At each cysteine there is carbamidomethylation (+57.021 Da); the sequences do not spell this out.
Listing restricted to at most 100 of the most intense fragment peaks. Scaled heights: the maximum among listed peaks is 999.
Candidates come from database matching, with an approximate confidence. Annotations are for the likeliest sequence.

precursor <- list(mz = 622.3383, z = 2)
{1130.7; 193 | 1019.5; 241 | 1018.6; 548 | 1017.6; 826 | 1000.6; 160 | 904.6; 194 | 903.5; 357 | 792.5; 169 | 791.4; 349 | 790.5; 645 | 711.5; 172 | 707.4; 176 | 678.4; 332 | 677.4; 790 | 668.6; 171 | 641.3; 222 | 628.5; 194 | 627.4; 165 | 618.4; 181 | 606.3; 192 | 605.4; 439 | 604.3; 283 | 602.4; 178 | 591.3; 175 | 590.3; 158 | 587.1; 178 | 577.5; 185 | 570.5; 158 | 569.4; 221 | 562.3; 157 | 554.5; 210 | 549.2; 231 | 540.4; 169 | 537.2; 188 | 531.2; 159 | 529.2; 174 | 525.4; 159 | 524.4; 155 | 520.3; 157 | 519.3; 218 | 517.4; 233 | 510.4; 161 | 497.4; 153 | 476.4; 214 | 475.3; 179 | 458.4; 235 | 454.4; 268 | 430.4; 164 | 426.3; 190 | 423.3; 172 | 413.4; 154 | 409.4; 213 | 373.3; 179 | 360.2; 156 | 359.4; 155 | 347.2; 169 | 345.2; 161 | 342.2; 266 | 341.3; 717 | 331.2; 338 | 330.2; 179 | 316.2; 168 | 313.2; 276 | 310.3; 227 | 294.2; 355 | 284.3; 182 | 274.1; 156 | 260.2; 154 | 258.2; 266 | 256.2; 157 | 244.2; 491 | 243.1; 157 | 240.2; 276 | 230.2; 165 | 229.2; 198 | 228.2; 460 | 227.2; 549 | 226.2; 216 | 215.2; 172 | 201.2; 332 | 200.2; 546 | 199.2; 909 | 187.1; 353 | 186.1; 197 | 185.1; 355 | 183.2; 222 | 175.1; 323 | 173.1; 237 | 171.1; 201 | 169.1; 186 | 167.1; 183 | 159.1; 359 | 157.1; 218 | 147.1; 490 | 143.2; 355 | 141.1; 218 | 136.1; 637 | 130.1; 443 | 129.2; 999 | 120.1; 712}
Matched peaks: {"y1-18": 129.2, "y1": 147.1, "a2": 199.2, "y2-18": 226.2, "b2": 227.2, "y2": 244.2, "a3 or y3-18": 313.2, "y3": 331.2, "b3": 341.3, "a4": 426.3, "b4": 454.4, "y5": 517.4, "y6": 677.4, "y6 13C": 678.4, "y7": 790.5, "y7 13C": 791.4, "y8": 903.5, "y8 13C": 904.6, "b9": 1000.6, "y9": 1017.6, "y9 13C": 1018.6, "y10": 1130.7}
Peptide call: ILNLICGESPK
Probability correct: 99%
Elemental formula: C54H94N14O17S
Monoisotopic mass: 1242.6642 Da
Explained intensity: 36%
Bond coverage: 9 of 10
Source protein: SSD domain-containing protein (A0A913YGP0)
Location: 171-181
Taxon: Exaiptasia diaphana

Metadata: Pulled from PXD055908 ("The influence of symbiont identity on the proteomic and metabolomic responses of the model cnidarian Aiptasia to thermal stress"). Source organism: Exaiptasia diaphana. The sample: material: host tissue fraction (symbionts removed). Digestion of the proteins employed trypsin. Measured on Orbitrap Fusion Lumos (HCD). Low-resolution MS/MS; allow 0.5 m/z on fragment masses.